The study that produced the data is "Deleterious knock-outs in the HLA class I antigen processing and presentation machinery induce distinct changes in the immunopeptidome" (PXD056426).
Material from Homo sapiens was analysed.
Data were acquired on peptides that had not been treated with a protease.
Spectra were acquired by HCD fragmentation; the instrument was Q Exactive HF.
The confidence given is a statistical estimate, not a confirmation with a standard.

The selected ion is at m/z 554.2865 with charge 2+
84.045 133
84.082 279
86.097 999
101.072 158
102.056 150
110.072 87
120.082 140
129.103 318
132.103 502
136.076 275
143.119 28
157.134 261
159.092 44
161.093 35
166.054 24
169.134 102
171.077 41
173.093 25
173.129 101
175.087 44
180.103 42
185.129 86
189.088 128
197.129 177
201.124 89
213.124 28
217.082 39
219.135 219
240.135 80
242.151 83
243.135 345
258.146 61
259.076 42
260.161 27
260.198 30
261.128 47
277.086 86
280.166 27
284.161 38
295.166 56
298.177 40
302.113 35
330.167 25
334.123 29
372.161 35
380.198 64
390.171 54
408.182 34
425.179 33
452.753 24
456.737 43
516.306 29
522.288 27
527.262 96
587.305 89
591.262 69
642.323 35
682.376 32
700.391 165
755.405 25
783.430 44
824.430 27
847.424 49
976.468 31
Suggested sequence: KESLELM(ox)EL
Confidence: very likely
Modified residues: oxidation on M7 | Elemental formula: C47H82N10O18S | Calculated mass: 1106.5529 Da | Precursor error: +5.0 ppm | Cleavages seen: 5 of 8 | Source protein: Tumor protein p73 (TP73, O15350) | Residues: 372-380 | Residues the ladder does not order: K1-E2, S3-E5
Labelled peaks:
84.045 133 imm. E-H2O
84.082 279 imm. K-NH3
86.097 999 imm. L/I
101.072 158 ?
102.056 150 imm. E
110.072 87 ?
120.082 140 ?
129.103 318 ?
132.103 502 y(1)
136.076 275 ?
143.119 28 ?
157.134 261 ?
159.092 44 ?
161.093 35 ?
166.054 24 ?
169.134 102 ?
171.077 41 ?
173.093 25 ?
173.129 101 ?
175.087 44 ?
180.103 42 ?
185.129 86 ?
189.088 128 ?
197.129 177 ?
201.124 89 ?
213.124 28 ?
217.082 39 ?
219.135 219 ?
240.135 80 b(2)-H2O
242.151 83 ?
243.135 345 y(2)-H2O
258.146 61 b(2)
259.076 42 ?
260.161 27 ?
260.198 30 ?
261.128 47 ?
277.086 86 ?
280.166 27 ?
284.161 38 ?
295.166 56 ?
298.177 40 ?
302.113 35 ?
330.167 25 internal ESL
334.123 29 ?
372.161 35 ?
380.198 64 ?
390.171 54 y(3)-H2O
408.182 34 y(3)
425.179 33 ?
452.753 24 ?
456.737 43 ?
516.306 29 ?
522.288 27 precursor-CH4SO++
527.262 96 ?
587.305 89 b(5)
591.262 69 ?
642.323 35 ?
682.376 32 b(6)-H2O
700.391 165 b(6)
755.405 25 ?
783.430 44 b(7)-CH4SO
824.430 27 ?
847.424 49 b(7)
976.468 31 b(8)